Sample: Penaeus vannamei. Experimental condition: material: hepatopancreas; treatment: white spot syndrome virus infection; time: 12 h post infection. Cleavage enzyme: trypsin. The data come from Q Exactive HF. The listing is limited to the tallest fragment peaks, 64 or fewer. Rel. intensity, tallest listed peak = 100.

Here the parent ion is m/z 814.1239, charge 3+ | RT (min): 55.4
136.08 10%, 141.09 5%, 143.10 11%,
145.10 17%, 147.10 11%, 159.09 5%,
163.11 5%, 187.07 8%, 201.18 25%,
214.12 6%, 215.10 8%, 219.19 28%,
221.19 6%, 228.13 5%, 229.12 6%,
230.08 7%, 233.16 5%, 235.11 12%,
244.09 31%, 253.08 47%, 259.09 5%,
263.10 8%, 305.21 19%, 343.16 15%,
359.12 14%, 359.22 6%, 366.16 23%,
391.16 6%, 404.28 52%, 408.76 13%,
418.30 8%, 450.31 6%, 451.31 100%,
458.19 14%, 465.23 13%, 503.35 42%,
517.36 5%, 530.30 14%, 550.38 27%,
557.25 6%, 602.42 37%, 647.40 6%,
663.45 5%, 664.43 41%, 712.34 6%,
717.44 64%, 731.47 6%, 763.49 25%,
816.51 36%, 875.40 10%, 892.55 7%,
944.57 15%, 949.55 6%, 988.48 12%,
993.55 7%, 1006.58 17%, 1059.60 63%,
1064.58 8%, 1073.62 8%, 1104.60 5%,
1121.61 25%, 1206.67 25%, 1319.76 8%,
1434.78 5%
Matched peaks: 451.31 -> y1, 550.38 -> y2, 664.43 -> y3, 763.49 -> y4, 892.55 -> y5, 949.55 -> y6, 1006.58 -> y7, 1121.61 -> y8, 404.28 -> b1, 503.35 -> b2, 602.42 -> b3, 717.44 -> b4, 816.51 -> b5, 944.57 -> b6, 1059.60 -> b7, 1206.67 -> b8, 1319.76 -> b9, 1434.78 -> b10, 647.40 -> y3-NH3, 187.07 -> int. GE, 214.12 -> int. VN, 215.10 -> int. VD, 228.13 -> int. VQ, 229.12 -> int. IN(deam), 230.08 -> int. N(deam)GG, 235.11 -> int. DF-CO, 244.09 -> int. QD, 263.10 -> int. DF, 343.16 -> int. DVQ, 359.12 -> int. N(deam)GGE, 391.16 -> int. QDF, 458.19 -> int. DVQD, 305.21 -> whole tag
Peptide: (itraq8)-VVVDVQDFIN(deam)GGEVNVK(itraq8) (0.99)
Calculated mass: 2439.3471 Da
Share of listed intensity explained: 69%
Cleavages seen: 16 of 16
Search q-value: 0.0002
Taxon: Penaeus vannamei